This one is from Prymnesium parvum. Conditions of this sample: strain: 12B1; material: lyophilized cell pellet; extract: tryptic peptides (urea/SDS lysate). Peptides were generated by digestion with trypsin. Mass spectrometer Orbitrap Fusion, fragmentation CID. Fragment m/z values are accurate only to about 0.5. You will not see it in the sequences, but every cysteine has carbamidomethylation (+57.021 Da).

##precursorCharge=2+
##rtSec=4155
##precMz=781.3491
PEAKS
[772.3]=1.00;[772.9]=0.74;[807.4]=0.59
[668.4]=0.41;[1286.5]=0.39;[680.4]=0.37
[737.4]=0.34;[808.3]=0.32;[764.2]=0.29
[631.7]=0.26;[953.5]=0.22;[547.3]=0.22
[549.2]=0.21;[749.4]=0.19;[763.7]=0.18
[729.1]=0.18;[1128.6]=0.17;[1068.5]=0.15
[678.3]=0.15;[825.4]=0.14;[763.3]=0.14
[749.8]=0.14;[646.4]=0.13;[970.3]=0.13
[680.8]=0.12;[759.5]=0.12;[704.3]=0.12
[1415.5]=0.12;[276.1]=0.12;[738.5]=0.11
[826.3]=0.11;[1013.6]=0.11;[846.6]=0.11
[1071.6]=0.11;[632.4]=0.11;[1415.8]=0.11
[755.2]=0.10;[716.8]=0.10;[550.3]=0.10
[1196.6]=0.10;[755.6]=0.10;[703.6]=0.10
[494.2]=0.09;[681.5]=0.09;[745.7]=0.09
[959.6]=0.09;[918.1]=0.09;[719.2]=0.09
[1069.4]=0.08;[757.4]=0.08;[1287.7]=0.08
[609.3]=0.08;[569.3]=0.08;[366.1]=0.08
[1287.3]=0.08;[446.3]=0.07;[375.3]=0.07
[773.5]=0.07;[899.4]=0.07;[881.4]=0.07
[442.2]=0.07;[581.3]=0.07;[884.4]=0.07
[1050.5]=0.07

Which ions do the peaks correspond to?
y2 (276.1); b3 (366.1); b4 (494.2); y4 (549.2); y4 isotope (550.3); a5 (581.3); b5 (609.3); y5 (678.3); y10++ (680.4); b6 (737.4); b6 isotope (738.5); precursor-H2O++ (772.3); y6-H2O (807.4); y6-H2O isotope (808.3); y6 (825.4); b7 (884.4); y7 (953.5); b8 (1013.6); y8-H2O (1050.5); y8 (1068.5); y8 isotope (1069.4); y9 (1196.6); b10 (1286.5)

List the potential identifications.
MAYQDKFESWEK
Certainty: 0.99